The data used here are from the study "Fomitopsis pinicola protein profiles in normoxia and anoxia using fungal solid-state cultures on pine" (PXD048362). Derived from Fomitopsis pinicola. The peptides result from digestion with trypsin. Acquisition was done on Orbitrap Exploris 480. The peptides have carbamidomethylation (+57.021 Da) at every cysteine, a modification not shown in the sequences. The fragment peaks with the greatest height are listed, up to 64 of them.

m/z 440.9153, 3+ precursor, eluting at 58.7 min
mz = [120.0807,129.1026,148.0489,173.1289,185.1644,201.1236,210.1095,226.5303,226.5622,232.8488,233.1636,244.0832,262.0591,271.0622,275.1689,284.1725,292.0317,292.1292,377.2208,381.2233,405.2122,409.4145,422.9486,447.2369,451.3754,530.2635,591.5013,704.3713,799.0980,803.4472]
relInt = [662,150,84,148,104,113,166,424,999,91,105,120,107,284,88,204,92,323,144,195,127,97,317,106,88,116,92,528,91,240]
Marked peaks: F immonium 120.0807; y1-H2O 129.1026; a2 173.1289; b2 201.1236; y2 284.1725; int SGF 292.1292; a4 377.2208; b4 405.2122; y3 447.2369; y6 704.3713; y7 803.4472
Peptide candidates:
  LSGFIVGSLYHK 99%
Mods: none; Intensity explained: 43%; Bond coverage: 6 of 11; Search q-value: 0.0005; Order taken from the database: L1-S2, G3-F4, G7-L9, H11-K12